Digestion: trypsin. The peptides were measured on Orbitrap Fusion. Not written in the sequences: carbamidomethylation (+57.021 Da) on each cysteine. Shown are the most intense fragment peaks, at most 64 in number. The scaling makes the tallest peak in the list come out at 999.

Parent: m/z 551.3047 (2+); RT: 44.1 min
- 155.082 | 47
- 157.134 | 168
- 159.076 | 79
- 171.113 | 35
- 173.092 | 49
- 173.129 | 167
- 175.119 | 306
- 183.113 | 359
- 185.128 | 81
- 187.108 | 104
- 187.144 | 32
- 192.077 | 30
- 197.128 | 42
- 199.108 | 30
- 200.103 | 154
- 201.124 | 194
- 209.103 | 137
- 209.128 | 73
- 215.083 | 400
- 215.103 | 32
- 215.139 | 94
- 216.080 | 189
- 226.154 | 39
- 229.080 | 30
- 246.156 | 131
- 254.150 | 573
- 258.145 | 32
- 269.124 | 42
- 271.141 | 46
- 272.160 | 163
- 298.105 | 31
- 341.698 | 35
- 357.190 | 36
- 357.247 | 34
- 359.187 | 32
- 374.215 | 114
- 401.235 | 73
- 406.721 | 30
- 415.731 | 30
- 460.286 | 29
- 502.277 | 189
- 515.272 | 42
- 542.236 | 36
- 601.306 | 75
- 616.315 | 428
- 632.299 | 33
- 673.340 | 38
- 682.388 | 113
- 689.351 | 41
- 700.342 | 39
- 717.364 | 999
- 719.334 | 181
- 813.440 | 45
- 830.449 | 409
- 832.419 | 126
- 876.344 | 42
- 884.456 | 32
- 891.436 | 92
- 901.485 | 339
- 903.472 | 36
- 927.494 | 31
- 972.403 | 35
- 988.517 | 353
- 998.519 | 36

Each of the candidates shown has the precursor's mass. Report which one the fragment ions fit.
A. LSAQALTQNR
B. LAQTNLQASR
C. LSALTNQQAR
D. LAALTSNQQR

Option C.

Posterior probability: 99%
Peak identities:
157.134 int AL-28
159.076 int SA
173.129 a2
175.119 y1
183.113 b2-18
185.128 int AL
187.144 int LT-28
197.128 int LT-18
200.103 int QA
201.124 b2
215.139 int LT
246.156 y2
254.150 b3-18
272.160 b3
357.190 y3-17
359.187 y6^2+
374.215 y3
406.721 y7-18^2+
415.731 y7^2+
502.277 y4
616.315 y5
700.342 y6-17
717.364 y6
830.449 y7
884.456 y8-17
901.485 y8
927.494 b9
988.517 y9